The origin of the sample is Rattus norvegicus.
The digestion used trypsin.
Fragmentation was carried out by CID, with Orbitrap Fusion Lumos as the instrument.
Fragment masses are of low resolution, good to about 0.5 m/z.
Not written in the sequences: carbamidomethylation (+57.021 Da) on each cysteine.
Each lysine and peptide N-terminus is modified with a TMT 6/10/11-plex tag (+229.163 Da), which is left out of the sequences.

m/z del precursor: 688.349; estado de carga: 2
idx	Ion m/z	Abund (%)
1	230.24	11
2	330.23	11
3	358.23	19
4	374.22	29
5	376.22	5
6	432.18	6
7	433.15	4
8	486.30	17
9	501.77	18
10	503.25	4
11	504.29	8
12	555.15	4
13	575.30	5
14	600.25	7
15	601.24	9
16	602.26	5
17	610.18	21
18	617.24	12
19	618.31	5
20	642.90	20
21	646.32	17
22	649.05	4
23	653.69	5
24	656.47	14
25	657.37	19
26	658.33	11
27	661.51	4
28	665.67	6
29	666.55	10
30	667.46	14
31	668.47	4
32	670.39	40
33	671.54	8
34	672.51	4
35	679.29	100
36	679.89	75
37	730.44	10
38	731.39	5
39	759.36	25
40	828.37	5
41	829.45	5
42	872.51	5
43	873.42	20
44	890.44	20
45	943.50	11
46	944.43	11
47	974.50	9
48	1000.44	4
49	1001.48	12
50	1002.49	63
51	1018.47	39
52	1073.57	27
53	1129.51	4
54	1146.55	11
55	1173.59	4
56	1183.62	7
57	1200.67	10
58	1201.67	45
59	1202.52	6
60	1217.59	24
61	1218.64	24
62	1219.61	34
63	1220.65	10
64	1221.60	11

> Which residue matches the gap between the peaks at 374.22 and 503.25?
Taking the difference yields 129.03, in agreement with glutamate (E), residue mass 129.04.

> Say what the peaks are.
y3 = 374.22, y4 = 503.25, y5 = 617.24, y6 = 730.44, y7 = 890.44, y8 = 1018.47, b1 = 358.23, b2 = 486.30, b3 = 646.32, b4 = 759.36, b5 = 873.42, b6 = 1002.49, b7 = 1073.57, b8 = 1201.67, y5-NH3 = 600.25, y7-H2O = 872.51, y8-H2O = 1000.44, y8-NH3 = 1001.48, b8-H2O = 1183.62, a1 = 330.23, a6 = 974.50, a8 = 1173.59, parent-H2O++ = 679.29, b8 13C = 1202.52

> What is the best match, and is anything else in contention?
QQCINEAQR, 0.99

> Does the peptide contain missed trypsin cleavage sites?
Zero.

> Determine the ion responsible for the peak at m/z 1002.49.
That's b6 at m/z 1002.49, in other words the first 6 residues (QQCINE), charge 1+.

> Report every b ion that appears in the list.
b1, b2, b3, b4, b5, b6, b7 and b8.